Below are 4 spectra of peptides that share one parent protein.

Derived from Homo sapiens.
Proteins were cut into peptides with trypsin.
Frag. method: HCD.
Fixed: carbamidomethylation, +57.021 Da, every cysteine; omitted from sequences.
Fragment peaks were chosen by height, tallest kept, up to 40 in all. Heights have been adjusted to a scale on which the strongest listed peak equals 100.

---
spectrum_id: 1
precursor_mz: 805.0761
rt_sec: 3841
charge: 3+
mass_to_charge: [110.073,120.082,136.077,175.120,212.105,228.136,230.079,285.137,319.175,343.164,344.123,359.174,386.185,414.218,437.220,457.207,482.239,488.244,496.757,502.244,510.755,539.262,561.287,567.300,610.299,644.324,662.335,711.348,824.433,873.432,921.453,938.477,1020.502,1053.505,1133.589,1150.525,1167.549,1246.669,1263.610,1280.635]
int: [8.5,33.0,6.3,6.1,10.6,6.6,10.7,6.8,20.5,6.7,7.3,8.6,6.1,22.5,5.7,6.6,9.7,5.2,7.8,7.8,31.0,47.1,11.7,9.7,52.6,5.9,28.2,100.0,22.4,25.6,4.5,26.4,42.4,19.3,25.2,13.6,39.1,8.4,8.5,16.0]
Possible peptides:
1. YIHFTPNFLLNDNLTAGYGSR | high
Assignments: 711.348 [y7] | 610.299 [y6] | 539.262 [y5] | 1020.502 [b8] | 1167.549 [y11] | 120.082 [Imm-F] | 510.755 [b8 2+] | 662.335 [b5] | 938.477 [y9] | 873.432 [b7] | 1133.589 [b9] | 414.218 [b3] | 824.433 [y8] | 319.175 [y3] | 1053.505 [y10] | 1280.635 [y12] | 1150.525 [y11-NH3] | 561.287 [b4] | 230.079 [int(ND)] | 212.105 [int(PN)] | 567.300 [b9 2+] | 482.239 [y4] | 359.174 [int(PNF)] | 110.073 [Imm-H] | 1263.610 [y12-NH3] | 1246.669 [b10] | 502.244 [b8-NH3 2+] | 344.123 [int(NDN)] | 285.137 [int(HF)] | 343.164 [int(LND)] | 457.207 [int(LNDN)] | 228.136 [int(LN)] | 136.077 [Imm-Y] | 175.120 [y1] | 386.185 [int(HFT)] | 644.324 [b5-H2O] | 437.220 [b7 2+] | 921.453 [y9-NH3]

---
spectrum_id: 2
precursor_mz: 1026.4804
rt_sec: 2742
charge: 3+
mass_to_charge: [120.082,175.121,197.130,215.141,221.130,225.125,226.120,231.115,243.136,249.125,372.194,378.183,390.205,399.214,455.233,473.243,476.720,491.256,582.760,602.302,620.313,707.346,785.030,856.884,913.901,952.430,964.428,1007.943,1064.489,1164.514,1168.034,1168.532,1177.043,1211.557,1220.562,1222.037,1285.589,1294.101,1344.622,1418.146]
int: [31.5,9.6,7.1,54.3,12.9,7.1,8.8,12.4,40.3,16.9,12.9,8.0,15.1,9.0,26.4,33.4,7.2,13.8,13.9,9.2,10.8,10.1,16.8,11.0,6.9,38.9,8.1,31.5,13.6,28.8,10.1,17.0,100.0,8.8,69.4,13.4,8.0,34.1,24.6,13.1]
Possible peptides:
1. EIFTFSPQISTNGPEHQPN(deam)GETHESHR | high
Assignments: 1177.043 [y21 2+] | 1220.562 [y22 2+] | 215.141 [a2] | 243.136 [b2] | 952.430 [y8] | 1294.101 [y23 2+] | 473.243 [b4-H2O] | 120.082 [Imm-F] | 1007.943 [y18 2+] | 1164.514 [y10] | 1344.622 [y24 2+] | 1168.532 [y21-NH3 2+] | 249.125 [int(FT)] | 390.205 [b3] | 582.760 [y10 2+] | 491.256 [b4] | 1064.489 [y19 2+] | 1418.146 [y25 2+] | 221.130 [int(FT-CO)] | 372.194 [b3-H2O] | 231.115 [int(FT-H2O)] | 856.884 [y15 2+] | 620.313 [b5-H2O] | 1168.034 [y21-H2O 2+] | 707.346 [b6-H2O] | 175.121 [y1] | 399.214 [y3] | 1211.557 [y22-H2O 2+] | 226.120 [int(PQ)] | 964.428 [y17 2+] | 1285.589 [y23-NH3 2+] | 476.720 [y8 2+] | 225.125 [b2-H2O] | 913.901 [y16 2+]

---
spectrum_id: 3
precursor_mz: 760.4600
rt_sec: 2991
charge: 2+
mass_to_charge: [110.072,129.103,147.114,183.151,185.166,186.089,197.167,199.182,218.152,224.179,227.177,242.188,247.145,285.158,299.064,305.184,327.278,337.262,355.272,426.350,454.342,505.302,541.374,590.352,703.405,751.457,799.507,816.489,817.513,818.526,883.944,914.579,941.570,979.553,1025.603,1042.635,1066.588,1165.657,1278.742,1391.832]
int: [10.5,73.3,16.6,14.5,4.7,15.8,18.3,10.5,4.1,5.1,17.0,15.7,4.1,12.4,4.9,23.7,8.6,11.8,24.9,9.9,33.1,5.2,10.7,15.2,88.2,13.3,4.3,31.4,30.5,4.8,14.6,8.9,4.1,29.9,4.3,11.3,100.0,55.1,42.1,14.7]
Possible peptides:
1. KLLVSYLPTTVSAK | fairly high
Assignments: 1066.588 [y10] | 703.405 [y7] | 129.103 [y1-H2O] | 1165.657 [y11] | 1278.742 [y12] | 454.342 [b4] | 816.489 [y8] | 979.553 [y9] | 355.272 [b3] | 305.184 [y3] | 227.177 [int(LL)] | 147.114 [y1] | 242.188 [b2] | 1391.832 [y13] | 751.457 [prec-H2O 2+] | 337.262 [b3-H2O] | 541.374 [b5] | 199.182 [int(LL-CO)] | 426.350 [a4] | 914.579 [b8] | 327.278 [a3] | 505.302 [y5] | 224.179 [b2-H2O] | 799.507 [b7-H2O] | 218.152 [y2]

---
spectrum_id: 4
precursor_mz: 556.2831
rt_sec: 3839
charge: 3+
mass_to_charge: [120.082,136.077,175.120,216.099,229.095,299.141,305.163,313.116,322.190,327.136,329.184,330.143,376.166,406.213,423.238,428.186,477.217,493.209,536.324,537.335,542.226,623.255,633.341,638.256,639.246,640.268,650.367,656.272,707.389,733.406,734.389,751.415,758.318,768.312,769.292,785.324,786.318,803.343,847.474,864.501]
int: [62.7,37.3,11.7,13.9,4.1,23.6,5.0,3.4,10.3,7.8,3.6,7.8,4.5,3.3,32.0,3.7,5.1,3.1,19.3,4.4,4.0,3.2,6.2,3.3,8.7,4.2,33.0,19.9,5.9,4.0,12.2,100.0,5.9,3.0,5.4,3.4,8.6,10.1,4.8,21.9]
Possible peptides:
1. YYTNNFITNLTFR | high
Assignments: 751.415 [y6] | 120.082 [Imm-F] | 136.077 [Imm-Y] | 650.367 [y5] | 423.238 [y3] | 299.141 [a2] | 864.501 [y7] | 656.272 [b5] | 536.324 [y4] | 216.099 [int(TN)] | 734.389 [y6-NH3] | 175.120 [y1] | 322.190 [y2] | 803.343 [b6] | 639.246 [b5-NH3] | 786.318 [b6-NH3] | 327.136 [b2] | 330.143 [int(TNN)] | 633.341 [y5-NH3] | 305.163 [y2-NH3] | 847.474 [y7-NH3] | 376.166 [int(NNF)] | 229.095 [int(NN)] | 733.406 [y6-H2O] | 542.226 [b4] | 428.186 [b3] | 329.184 [int(ITN)] | 785.324 [b6-H2O] | 638.256 [b5-H2O] | 406.213 [y3-NH3] | 493.209 [int(YTNN)]

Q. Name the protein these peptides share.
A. Calcium-activated chloride channel regulator 2 (CLCA2, Q9UQC9).

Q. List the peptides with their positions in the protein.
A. YIHFTPNFLLNDNLTAGYGSR (138-158), KLLVSYLPTTVSAK (374-387), YYTNNFITNLTFR (548-560), EIFTFSPQISTNGPEHQPNGETHESHR (835-861).

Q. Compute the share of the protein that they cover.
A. Covered residues: 75/943 (8%).